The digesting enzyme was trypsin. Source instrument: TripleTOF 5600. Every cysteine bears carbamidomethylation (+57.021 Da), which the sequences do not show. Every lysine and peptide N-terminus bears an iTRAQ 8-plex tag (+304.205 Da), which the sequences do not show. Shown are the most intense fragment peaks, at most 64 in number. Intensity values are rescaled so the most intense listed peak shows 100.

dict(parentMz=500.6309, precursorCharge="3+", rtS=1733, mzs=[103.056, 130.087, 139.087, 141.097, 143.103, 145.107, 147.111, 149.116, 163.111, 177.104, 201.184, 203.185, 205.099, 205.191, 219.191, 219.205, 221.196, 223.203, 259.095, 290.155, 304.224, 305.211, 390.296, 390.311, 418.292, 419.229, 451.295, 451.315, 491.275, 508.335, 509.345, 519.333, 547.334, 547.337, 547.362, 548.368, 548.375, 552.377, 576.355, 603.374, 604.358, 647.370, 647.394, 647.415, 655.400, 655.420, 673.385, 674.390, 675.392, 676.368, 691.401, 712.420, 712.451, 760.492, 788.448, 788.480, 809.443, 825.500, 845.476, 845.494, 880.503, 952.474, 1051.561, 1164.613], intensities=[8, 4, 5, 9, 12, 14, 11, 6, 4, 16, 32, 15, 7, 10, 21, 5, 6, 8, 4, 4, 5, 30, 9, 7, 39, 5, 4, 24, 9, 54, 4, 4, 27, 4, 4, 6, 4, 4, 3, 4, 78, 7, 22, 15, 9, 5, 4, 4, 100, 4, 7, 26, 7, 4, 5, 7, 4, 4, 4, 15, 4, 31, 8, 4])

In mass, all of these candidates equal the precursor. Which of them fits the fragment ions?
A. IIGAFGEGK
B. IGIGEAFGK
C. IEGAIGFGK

C

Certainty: near certain, 99%
What each peak is: 451.32 is y1; 508.34 is y2; 655.40 is y3; 712.42 is y4; 825.50 is y5; 418.29 is b1; 547.34 is b2; 604.36 is b3; 675.39 is b4; 788.48 is b5; 845.49 is b6; 390.30 is a1; 519.33 is a2; 576.36 is a3; 647.39 is a4; 305.21 is intact tag